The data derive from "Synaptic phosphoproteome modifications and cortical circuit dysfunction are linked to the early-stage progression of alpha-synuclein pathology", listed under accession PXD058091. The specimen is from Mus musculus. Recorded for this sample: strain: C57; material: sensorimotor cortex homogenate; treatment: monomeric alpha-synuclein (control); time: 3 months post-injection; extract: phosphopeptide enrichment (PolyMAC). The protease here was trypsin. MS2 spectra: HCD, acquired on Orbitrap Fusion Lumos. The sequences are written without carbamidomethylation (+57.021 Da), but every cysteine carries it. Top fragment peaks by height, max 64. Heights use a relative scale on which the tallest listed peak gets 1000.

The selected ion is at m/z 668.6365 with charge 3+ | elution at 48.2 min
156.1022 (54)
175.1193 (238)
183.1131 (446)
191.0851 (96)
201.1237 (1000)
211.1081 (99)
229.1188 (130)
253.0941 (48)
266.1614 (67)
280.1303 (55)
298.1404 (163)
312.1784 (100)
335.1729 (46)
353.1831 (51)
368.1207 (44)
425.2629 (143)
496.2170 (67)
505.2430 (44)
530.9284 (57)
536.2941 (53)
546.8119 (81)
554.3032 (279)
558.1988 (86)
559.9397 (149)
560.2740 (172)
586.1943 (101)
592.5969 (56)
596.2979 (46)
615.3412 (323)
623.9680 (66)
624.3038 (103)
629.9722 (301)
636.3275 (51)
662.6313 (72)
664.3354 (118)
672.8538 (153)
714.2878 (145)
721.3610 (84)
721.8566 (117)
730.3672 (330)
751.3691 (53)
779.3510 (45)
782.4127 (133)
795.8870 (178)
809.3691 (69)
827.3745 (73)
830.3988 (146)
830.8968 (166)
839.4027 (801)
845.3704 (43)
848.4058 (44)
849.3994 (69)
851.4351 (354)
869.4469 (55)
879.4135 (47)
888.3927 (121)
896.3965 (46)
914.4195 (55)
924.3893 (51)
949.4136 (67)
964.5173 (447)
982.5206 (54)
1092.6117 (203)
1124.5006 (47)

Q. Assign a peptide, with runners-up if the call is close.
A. EVSMDDHKLS[+79.9663]LDELHR
Reliability: very strong

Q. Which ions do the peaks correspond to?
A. 175.1193 [y1]; 201.1237 [a2]; 211.1081 [b2-H2O]; 229.1188 [b2]; 253.0941 [internal DH]; 266.1614 [internal HK]; 298.1404 [b3-H2O]; 312.1784 [y2]; 335.1729 [y5^2]; 368.1207 [internal DDH]; 425.2629 [y3]; 496.2170 [internal DDHK]; 536.2941 [y4-H2O]; 546.8119 [y9-H3PO4^2]; 554.3032 [y4]; 592.5969 [y14^3]; 615.3412 [y10-H3PO4^2]; 662.6313 [precursor-H2O^3]; 664.3354 [y10^2]; 672.8538 [y11-H3PO4^2]; 721.8566 [y11^2]; 730.3672 [y12-H3PO4^2]; 779.3510 [y12^2]; 782.4127 [y6]; 795.8870 [y13-H3PO4^2]; 839.4027 [y14-H3PO4^2]; 851.4351 [y7-H3PO4]; 888.3927 [y14^2]; 924.3893 [b8-H2O]; 949.4136 [y7]; 964.5173 [y8-H3PO4]; 1092.6117 [y9-H3PO4]; 1124.5006 [b10-H3PO4]